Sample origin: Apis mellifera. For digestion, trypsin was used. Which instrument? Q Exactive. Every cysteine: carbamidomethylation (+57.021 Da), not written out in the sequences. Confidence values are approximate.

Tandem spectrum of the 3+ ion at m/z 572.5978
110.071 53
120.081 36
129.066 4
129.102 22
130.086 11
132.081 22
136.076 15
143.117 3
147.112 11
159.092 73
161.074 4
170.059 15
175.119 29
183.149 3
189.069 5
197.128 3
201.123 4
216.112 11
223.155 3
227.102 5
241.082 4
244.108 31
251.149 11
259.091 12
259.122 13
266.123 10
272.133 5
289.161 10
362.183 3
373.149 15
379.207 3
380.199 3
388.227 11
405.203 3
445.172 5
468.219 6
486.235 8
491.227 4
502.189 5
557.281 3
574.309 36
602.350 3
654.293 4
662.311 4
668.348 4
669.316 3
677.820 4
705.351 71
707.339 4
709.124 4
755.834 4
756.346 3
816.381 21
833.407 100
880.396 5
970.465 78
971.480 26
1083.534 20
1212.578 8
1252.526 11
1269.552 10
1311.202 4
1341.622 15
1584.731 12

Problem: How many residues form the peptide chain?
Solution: Length: 13 residues.

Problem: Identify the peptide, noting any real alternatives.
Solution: MGWEELHQMWVNR [99%]

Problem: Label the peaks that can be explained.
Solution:
110.07  imm H
159.09  imm W
161.07  a2
175.12  y1
189.07  b2
216.11  int. GW-CO
223.16  int. LH-CO
241.08  int. EE-H2O
244.11  int. GW
251.15  int. LH
259.09  int. EE
266.12  int. HQ
272.13  y2-NH3
289.16  y2
373.15  int. GWE
379.21  int. LHQ
388.23  y3
445.17  int. WEE
502.19  int. GWEE
557.28  y4-NH3
574.31  y4
662.31  y10-H2O^2
705.35  y5
816.38  y6-NH3
833.41  y6
970.47  y7
1341.62  y10
1584.73  y12